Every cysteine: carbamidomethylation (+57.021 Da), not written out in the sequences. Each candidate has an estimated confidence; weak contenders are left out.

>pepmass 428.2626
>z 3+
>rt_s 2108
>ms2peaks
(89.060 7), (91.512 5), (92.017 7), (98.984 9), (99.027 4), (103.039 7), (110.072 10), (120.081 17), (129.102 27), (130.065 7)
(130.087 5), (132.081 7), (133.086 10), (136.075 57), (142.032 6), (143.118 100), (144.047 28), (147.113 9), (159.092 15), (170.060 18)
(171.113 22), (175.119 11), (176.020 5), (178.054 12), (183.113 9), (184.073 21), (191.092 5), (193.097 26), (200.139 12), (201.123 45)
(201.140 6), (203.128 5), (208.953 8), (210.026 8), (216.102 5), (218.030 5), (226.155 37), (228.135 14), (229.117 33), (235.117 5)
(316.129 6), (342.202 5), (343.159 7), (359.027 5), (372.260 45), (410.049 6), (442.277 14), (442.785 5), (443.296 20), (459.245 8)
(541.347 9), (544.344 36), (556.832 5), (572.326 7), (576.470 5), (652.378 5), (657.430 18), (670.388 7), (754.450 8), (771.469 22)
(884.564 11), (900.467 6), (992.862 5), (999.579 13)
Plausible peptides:
#1 GLIDLNITAPKK - 0.99
Calculated mass: 1281.7656 Da; Mass error: +0.3 ppm; Measured neutral mass: 1281.766 Da; Residues the ladder does not order: G1-L2, P10-K11
Ions assigned: 129.102 y1-H2O | 130.087 y1-NH3 | 143.118 a2 | 147.113 y1 | 171.113 b2 | 342.202 int. LID | 343.159 int. DLN | 372.260 y3 | 442.785 y8 2+ | 443.296 y4 | 544.344 y5 | 556.832 y10 2+ | 657.430 y6 | 754.450 y7-NH3 | 771.469 y7 | 884.564 y8 | 999.579 y9

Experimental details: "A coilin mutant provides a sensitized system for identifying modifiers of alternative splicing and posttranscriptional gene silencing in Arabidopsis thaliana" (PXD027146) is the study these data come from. The analysed material came from Arabidopsis thaliana. enzyme=trypsin. Which instrument and fragmentation? Q Exactive and HCD.